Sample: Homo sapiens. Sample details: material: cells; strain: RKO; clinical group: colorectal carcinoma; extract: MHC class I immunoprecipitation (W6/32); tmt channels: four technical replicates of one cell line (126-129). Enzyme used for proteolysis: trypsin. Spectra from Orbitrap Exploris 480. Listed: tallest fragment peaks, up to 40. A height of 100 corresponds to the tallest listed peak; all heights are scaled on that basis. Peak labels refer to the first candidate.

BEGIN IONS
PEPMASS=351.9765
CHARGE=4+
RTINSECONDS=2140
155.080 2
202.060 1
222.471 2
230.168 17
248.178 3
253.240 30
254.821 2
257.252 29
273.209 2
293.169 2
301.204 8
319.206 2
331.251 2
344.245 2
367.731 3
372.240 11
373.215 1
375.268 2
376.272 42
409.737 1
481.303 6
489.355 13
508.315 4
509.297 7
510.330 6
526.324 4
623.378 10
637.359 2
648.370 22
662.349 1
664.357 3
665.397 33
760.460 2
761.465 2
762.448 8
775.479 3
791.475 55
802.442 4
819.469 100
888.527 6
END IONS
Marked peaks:
376.27,y1 +K(tmt)
489.36,y2 +L
301.20,b1 +(tmt)-A
372.24,b2 +A
509.30,b3 +H
665.40,b4 +R
222.47,b4(3+)
762.45,b5 +P
254.82,b5(3+)
819.47,b6 +G
648.37,b4-17
373.22,b5-17(2+)
802.44,b6-17
273.21,a1
344.25,a2
481.30,a3
791.48,a6
155.08,internal PG
230.17,cleaved tag
Possible peptides:
#1 (tmt)-AAHRPGPLK(tmt) - 99%
PTMs: a TMT 6/10/11-plex tag on the N-terminus and a TMT 6/10/11-plex tag on K9 | Elemental formula: C58[13C]8H111N17[15N]2O14 | Matched intensity: 74% | Backbone bonds with an ion: 8 of 8 | Protein: Pre-rRNA-processing protein TSR1 homolog (TSR1, Q2NL82) | Observed mass: 1403.877 Da | Order not shown by the fragments: none